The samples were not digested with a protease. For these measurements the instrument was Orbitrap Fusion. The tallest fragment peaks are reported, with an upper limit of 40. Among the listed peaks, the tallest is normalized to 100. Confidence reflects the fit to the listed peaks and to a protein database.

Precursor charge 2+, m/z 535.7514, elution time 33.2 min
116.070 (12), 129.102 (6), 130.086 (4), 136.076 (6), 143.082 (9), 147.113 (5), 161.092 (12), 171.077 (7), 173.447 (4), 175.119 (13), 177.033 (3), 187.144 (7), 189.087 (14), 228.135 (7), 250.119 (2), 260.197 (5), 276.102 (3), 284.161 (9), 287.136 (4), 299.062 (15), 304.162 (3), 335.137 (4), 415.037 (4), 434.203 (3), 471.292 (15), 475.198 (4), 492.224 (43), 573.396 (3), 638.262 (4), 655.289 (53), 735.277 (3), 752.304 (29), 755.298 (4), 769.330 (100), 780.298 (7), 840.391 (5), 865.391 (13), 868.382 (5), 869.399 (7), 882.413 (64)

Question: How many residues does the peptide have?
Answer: It contains 9 residues.

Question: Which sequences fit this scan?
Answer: STLNYGMER, 0.99

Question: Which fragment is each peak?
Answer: 175.119 is y1 +R | 304.162 is y2 +E | 492.224 is y4 +GM | 655.289 is y5 +Y | 769.330 is y6 +N | 882.413 is y7 +L | 189.087 is b2 +ST | 287.136 is y2-NH3 | 475.198 is y4-NH3 | 638.262 is y5-NH3 | 752.304 is y6-NH3 | 865.391 is y7-NH3 | 171.077 is b2-H2O | 284.161 is b3-H2O | 161.092 is a2 | 228.135 is int(LN) | 335.137 is int(NYG) | 136.076 is Imm-Y

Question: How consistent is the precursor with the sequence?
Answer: Calculation gives m/z 535.7504, hence an error of +1.9 ppm.